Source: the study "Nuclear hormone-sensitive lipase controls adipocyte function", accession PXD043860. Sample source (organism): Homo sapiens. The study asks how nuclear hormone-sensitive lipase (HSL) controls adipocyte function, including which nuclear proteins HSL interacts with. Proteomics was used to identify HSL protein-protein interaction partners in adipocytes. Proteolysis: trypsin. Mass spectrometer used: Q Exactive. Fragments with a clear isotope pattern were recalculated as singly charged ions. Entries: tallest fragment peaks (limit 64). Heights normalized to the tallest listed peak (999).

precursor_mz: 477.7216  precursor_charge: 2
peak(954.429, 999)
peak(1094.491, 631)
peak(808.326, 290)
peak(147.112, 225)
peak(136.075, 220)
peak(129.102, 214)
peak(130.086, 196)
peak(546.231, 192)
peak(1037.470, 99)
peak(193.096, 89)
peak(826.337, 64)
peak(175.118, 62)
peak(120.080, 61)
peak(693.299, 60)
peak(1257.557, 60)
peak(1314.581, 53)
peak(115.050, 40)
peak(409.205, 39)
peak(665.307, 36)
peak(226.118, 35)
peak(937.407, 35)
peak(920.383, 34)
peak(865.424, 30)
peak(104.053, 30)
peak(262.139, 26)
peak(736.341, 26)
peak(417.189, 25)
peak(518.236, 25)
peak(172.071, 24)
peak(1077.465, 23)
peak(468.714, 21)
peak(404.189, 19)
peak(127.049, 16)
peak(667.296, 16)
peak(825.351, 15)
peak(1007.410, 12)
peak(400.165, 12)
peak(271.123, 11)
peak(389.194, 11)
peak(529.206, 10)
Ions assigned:
- immonium M, 104.05
- immonium F, 120.08
- y1-H2O, 129.10
- y1-NH3, 130.09
- y1, 147.11
- y2, 262.14
- b2-NH3, 271.12
- a3, 389.19
- b3-NH3, 400.17
- y3, 409.21
- b3, 417.19
- p-H2O^2+, 468.71
- a4, 518.24
- b4-NH3, 529.21
- b4, 546.23
- a5, 665.31
- y5, 667.30
- b5, 693.30
- b6, 808.33
- p, 954.43
Interpretation: MREEFDK
Certainty: secure, 99%
PTMs: none
Chemical formula: C40H63N11O14S
Calculated monoisotopic mass: 953.4277 Da
Mass error: +1.0 ppm
Explained intensity: 61%
Bond coverage: 5 of 6
Source protein: Cleavage and polyadenylation specificity factor subunit 5 (NUDT21, O43809)
Observed mass: 953.429 Da
Order not shown by the fragments: M1-R2